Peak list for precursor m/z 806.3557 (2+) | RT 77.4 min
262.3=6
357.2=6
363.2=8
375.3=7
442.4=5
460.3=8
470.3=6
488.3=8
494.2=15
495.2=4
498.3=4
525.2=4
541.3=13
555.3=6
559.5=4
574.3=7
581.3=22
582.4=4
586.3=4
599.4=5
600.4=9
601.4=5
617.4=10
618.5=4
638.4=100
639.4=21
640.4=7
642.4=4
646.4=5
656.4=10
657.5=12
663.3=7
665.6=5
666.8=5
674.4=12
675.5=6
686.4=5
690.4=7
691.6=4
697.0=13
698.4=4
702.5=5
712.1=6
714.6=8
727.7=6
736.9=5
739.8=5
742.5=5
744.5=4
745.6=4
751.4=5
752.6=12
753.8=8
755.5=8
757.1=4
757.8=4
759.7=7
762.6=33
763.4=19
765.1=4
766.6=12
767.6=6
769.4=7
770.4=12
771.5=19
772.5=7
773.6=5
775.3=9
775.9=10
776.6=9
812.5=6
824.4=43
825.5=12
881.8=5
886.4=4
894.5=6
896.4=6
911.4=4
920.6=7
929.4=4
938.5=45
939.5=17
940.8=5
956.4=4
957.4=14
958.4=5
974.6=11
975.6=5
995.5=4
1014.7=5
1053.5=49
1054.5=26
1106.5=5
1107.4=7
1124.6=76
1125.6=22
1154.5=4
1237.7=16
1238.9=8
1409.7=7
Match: TTGDIADNWGSMTSR (prob. 99%)
PTMs: none; Calculated monoisotopic mass: 1610.6995 Da; Error: -1.6 ppm; Intensity explained: 60%; Bond coverage: 10 of 14; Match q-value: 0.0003
Peak annotations: y6 at 638.4, y10 at 1124.6, y9 at 1053.5, y8 at 938.5, y7 at 824.4, y9 13C at 1054.5, y5 at 581.3, y10 13C at 1125.6, y6 13C at 639.4, b8-17 at 771.5, y8 13C at 939.5, y11 at 1237.7, y4 at 494.2, b9-17 at 957.4, b6-18 at 541.3, y7 13C at 825.5, b8-18 at 770.4, b7 at 674.4, b9 at 974.6, b7-18 at 656.4, b5 at 488.3, y3 at 363.2, a5 at 460.3, b8-17 13C at 772.5, b4 at 375.3, b4-18 at 357.2, b7 13C at 675.5, y2 at 262.3, b5-18 at 470.3, b9-17 13C at 958.4, y10-18 at 1106.5, a7 at 646.4, b9 13C at 975.6, y4 13C at 495.2, b9-18 at 956.4, b6 at 559.5, y5 13C at 582.4

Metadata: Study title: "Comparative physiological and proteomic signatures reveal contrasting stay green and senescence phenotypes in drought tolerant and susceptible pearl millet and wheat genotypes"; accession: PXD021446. Species listed for the study: Triticum aestivum and [Pennisetum] glaucum subsp. monodii. Sample details: extract: total protein, SDS-PAGE pre-fractionated, in-gel tryptic digest. Proteolysis: trypsin. Acquisition: CID on LTQ Orbitrap Elite. Fragments were measured at unit resolution, so match them within 0.5 m/z.